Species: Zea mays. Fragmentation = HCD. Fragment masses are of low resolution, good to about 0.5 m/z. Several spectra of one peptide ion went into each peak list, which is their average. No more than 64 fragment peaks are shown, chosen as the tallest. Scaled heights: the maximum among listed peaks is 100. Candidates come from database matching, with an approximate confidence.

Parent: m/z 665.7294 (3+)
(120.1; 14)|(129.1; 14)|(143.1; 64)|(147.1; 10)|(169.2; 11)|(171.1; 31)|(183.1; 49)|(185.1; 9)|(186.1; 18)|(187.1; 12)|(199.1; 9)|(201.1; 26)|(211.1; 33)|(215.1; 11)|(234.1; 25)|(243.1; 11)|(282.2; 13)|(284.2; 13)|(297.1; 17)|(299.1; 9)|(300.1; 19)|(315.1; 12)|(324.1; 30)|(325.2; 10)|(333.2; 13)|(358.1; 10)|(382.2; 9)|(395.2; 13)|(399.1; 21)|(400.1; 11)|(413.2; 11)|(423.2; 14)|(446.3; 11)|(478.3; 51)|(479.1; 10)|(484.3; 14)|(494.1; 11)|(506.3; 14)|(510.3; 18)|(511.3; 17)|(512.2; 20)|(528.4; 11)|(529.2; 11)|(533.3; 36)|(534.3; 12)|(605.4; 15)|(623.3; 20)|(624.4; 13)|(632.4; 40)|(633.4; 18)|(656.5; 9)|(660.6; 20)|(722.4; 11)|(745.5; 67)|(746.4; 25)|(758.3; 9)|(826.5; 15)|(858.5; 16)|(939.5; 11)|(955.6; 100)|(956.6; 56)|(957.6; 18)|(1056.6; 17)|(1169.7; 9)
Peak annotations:
* 147.1 = y1
* 234.1 = y2
* 333.2 = y3
* 446.3 = y4
* 533.3 = y5
* 632.4 = y6
* 745.5 = y7
* 858.5 = y8
* 955.6 = y9
* 478.3 = y9 2+
* 1056.6 = y10
* 1169.7 = y11
* 171.1 = b2
* 284.2 = b3
* 399.1 = b4
* 826.5 = b8
* 939.5 = b9
* 129.1 = y1-H2O
* 315.1 = y3-H2O
* 623.3 = b6-H2O
* 143.1 = a2
* 484.3 = a5
* 534.3 = y5 13C
* 633.4 = y6 13C
* 746.4 = y7 13C
* 956.6 = y9 13C
Match: GLLDLEGQLTPILVSLVSK 99%
PTMs: none
Monoisotopic mass: 1994.1663 Da
Bonds covered: 14 of 18
Residues the ladder does not order: G1-L2, L5-Q8